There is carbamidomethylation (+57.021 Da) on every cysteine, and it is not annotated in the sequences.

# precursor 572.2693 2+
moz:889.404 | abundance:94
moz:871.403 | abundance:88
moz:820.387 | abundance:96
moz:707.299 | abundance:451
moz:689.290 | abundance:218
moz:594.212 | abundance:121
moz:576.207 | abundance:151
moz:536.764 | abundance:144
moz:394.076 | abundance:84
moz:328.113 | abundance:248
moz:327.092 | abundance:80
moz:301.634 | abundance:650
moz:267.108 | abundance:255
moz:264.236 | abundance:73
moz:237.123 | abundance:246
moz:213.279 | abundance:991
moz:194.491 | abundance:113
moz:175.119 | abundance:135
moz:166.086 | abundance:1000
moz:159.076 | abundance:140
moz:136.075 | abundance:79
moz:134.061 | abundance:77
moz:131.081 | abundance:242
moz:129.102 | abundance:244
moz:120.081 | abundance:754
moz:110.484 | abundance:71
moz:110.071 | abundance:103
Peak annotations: y1 (166.086) | y2 (237.123) | b2 (267.108) | b5 (594.212) | b6 (707.299) | b7 (820.387) | b5-H2O (576.207) | b6-H2O (689.290) | b8-H2O (889.404) | internal-SA-CO (131.081) | internal-SA (159.076) | internal-PDD (328.113) | immonium H (110.071) | immonium F (120.081)
Candidate: EHPDDLLSAF
Confidence: 0.99
Formula: C51H74N12O18
Calculated mass: 1142.5244 Da
Bond coverage: 6 of 9
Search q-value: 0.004
Observed mass: 1142.524 Da
Termini: one end was not made by the enzyme
Order not fixed by the main ion series: E1-H2, P3-D5

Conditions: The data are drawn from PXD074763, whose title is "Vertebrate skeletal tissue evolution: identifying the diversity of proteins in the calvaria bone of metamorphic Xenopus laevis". Species sampled: Xenopus laevis. The sample: material: calvaria bone (frontoparietal); time: stage NF60 (metamorphic tadpole). Enzymatic digestion was performed using trypsin. Instrument used: Q Exactive HF-X. Fragments with a clear isotope pattern were recalculated as singly charged ions.